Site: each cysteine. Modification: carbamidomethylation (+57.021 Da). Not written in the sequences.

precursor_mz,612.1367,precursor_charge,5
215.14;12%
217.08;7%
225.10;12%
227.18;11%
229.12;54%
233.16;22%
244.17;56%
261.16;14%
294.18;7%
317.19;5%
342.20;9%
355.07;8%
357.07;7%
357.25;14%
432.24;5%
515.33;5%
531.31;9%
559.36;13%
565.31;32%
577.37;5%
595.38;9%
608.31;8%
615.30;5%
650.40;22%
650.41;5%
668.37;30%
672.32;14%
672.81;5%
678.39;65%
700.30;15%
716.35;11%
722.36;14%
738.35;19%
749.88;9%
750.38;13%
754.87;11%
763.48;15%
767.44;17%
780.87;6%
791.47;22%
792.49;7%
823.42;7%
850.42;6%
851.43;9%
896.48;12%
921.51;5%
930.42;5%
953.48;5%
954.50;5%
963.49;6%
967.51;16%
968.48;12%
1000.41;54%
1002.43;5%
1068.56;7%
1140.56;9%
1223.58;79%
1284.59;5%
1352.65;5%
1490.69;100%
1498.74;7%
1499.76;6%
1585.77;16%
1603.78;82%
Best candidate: ILSHNILVTLAVHFPADFTAEVHVAVDK
ID confidence: 0.99
Modified residues: none; Elemental formula: C142H222N36O39; Mass error: -0.8 ppm; Matched intensity: 28%; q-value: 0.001; Source protein: Hemoglobin, alpha adult 2 isoform X1 (hbaa2, A0AC58IQ12); Organism: Danio rerio; Neutral mass: 3055.647 Da; Order not shown by the fragments: S3-N5, V8-H13, P15-D17, A25-K28
Fragment ions: 432.24 [y4] | 531.31 [y5 +V] | 668.37 [y6 +H] | 767.44 [y7 +V] | 896.48 [y8 +E] | 967.51 [y9 +A] | 1068.56 [y10 +T] | 608.31 [y11++ +F] | 1498.74 [y14 +PAD] | 749.88 [y14++] | 823.42 [y15++ +F] | 227.18 [b2 +IL] | 565.31 [b5 +SHN] | 678.39 [b6 +I] | 791.47 [b7 +L] | 921.51 [b17++] | 968.48 [y18-NH3++] | 650.40 [a6] | 750.38 [y14++ isotope]

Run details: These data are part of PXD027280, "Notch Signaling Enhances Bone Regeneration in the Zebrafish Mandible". Origin (species): Danio rerio. The sample: material: regenerating mandible tissue. Protease: trypsin. Data acquired on Q Exactive HF. Where isotope peaks gave a fragment's charge, it was converted to its singly charged m/z.